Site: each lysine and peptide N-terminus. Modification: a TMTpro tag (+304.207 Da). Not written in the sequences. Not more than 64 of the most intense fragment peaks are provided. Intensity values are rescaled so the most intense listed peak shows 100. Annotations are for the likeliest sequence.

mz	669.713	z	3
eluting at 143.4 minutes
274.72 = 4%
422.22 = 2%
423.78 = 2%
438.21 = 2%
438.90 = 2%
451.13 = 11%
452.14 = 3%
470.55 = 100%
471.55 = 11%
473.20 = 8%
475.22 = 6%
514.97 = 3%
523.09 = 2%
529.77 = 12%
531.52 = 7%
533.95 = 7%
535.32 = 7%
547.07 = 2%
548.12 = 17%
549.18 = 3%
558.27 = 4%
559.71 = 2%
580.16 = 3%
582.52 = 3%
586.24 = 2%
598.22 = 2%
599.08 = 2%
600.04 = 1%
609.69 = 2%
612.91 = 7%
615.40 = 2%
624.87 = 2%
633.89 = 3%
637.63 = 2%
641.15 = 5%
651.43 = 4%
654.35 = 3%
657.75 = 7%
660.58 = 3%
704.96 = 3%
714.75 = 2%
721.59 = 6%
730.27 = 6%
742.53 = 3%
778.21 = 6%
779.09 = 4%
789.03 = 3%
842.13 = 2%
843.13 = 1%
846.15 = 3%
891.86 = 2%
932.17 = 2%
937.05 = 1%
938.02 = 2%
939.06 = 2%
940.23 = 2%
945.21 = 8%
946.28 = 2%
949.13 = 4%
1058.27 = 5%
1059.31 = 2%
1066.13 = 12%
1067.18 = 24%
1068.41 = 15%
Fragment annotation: y1 451.13 | y2 548.12 | y4 778.21 | y6 949.13 | y6^2 475.22 | y7^2 531.52 | b5 846.15 | b6 945.21 | b6^2 473.20 | b7 1058.27 | b7^2 529.77 | b8^2 558.27 | b11^2 730.27 | y1 iso1 452.14 | b6 iso1 946.28 | b7 iso1 1059.31
Putative peptide: EIEIGVLGNDDPK (0.99)
PTMs: only the fixed ones | Calculated monoisotopic mass: 2006.1181 Da | Order not shown by the fragments: E1-G5

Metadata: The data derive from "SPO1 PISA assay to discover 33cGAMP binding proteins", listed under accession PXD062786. In terms of species, the sample is from Bacillus phage SPO1. The proteins were cleaved with trypsin. Instrument: Orbitrap Eclipse, CID. MS2 resolution: low (0.5 m/z tolerance).